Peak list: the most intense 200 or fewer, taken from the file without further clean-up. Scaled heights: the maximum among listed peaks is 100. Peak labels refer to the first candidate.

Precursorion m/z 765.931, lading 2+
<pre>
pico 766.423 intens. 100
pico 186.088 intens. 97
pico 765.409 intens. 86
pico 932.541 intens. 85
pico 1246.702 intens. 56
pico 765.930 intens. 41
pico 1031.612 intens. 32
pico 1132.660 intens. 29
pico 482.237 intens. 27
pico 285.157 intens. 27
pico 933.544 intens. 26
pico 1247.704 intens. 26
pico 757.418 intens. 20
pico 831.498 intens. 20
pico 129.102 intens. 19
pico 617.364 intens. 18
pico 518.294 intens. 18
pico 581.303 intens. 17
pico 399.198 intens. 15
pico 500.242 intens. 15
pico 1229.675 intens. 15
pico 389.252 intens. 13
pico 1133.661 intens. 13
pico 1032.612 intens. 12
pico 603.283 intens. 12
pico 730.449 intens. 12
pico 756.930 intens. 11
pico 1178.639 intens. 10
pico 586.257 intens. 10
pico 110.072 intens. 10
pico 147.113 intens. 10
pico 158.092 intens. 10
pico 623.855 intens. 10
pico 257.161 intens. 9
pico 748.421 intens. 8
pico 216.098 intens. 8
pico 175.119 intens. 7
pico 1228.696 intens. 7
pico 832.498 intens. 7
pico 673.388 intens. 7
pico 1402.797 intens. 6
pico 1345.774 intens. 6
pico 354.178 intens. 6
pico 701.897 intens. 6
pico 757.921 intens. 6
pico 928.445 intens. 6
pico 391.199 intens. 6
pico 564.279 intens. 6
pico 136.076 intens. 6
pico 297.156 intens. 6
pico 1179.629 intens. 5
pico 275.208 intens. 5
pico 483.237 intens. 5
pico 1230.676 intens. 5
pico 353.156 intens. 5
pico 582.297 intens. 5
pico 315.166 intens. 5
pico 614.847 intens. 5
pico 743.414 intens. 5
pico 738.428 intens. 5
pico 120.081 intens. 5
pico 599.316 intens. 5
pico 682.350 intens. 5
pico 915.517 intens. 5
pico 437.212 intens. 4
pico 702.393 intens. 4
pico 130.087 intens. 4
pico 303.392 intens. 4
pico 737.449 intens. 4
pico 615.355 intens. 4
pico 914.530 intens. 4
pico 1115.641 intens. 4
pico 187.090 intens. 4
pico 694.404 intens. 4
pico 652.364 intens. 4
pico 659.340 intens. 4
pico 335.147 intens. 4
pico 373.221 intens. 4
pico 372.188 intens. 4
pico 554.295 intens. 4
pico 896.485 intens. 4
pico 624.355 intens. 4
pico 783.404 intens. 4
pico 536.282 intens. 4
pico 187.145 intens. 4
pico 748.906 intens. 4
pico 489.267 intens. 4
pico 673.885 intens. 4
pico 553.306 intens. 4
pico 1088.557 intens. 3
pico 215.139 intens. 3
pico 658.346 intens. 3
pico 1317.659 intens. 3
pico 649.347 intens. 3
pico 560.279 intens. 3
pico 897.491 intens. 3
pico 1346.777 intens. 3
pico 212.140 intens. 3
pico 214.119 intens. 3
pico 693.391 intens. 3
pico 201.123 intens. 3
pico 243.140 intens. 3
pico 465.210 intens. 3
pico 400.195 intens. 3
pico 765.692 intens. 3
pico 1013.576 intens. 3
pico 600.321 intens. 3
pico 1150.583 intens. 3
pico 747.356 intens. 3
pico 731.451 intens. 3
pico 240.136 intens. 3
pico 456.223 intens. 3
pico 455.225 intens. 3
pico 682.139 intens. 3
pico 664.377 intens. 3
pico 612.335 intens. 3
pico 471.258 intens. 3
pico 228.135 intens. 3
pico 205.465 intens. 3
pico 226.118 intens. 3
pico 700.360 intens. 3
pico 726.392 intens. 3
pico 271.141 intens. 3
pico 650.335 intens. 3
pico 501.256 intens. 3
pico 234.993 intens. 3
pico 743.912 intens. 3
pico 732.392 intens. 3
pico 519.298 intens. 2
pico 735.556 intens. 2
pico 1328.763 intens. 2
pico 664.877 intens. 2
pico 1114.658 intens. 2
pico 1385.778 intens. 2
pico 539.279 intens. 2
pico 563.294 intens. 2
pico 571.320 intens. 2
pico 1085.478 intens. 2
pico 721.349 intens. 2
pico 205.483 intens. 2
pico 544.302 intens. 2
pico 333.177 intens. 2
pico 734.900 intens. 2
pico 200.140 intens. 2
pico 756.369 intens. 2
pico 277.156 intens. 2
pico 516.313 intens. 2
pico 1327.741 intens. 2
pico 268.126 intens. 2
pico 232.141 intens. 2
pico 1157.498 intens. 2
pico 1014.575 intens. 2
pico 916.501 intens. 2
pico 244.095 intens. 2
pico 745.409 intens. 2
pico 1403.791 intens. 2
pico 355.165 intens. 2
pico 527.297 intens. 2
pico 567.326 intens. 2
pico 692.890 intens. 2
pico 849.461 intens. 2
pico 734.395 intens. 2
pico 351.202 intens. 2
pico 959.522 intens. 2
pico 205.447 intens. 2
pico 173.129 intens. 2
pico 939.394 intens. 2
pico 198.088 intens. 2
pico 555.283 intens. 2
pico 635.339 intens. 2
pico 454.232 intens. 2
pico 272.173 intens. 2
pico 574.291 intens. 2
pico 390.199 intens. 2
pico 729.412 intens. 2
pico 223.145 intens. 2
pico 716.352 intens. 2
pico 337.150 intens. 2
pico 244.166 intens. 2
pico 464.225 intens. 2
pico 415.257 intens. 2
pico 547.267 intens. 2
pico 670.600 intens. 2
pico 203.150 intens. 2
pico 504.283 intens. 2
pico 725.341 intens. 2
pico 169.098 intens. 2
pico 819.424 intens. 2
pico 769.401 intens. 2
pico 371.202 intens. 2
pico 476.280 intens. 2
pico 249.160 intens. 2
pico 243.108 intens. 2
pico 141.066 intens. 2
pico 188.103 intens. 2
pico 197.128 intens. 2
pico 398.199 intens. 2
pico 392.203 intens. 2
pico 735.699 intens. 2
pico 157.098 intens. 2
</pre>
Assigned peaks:
y1-H2O 129.102
y1-NH3 130.087
y1 147.113
GV internal 157.098
a2 158.092
TV-CO internal 173.129
b2 186.088
b2 13C 187.090
TL-CO internal 187.145
NT-CO internal 188.103
TL-H2O internal 197.128
NT-H2O internal 198.088
TV internal 201.123
VN internal 214.119
TL internal 215.139
NT internal 216.098
EN internal 244.095
a3 257.161
GVN internal 271.141
y2 275.208
b3 285.157
VNT-H2O internal 297.156
VNT internal 315.166
ENK-H2O internal 354.178
a4 371.202
ENK internal 372.188
y3 389.252
b4 399.198
VTTL internal 415.257
VENK internal 471.258
b5-H2O 482.237
b5-H2O 13C 483.237
y9^2 516.313
y4 518.294
y4 13C 519.298
a6 571.320
b6-H2O 581.303
b6 599.316
b6 13C 600.321
y11-H2O^2 614.847
y5 617.364
y11^2 623.855
y11^2 13C 624.355
y12^2 673.388
y12^2 13C 673.885
b7-H2O 682.350
y13-NH3^2 693.391
b7 700.360
y13^2 701.897
y13^2 13C 702.393
y6 730.449
y6 13C 731.451
precursor-H2O^2 756.930
precursor-NH3^2 757.418
precursor-NH3^2 13C 757.921
precursor^2 765.930
b8-H2O 783.404
y7 831.498
y7 13C 832.498
b9-H2O 896.485
b9-H2O 13C 897.491
y8-H2O 914.530
y8-NH3 915.517
y8 932.541
y8 13C 933.544
y9 1031.612
y9 13C 1032.612
y10-H2O 1114.658
y10-NH3 1115.641
y10 1132.660
y10 13C 1133.661
y11-H2O 1228.696
y11-NH3 1229.675
y11-NH3 13C 1230.676
y11 1246.702
y11 13C 1247.704
y12 1345.774
y12 13C 1346.777
y13-NH3 1385.778
y13 1402.797
y13 13C 1403.791
Ranked matches:
  (cam)-AGVNTVTTLVENKK 0.90
Modified residues: carbamidomethylation on the N-terminus
Theoretical neutral mass: 1529.8413 Da
Explained intensity: 62%
Bond coverage: 13 of 13
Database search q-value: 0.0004
Order not fixed by the main ion series: none

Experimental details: The sample was sourced from Homo sapiens. The sample: material: cells; extract: anti-Flag immunoprecipitation. The proteins were cleaved with trypsin. Setup: Q Exactive HF, HCD.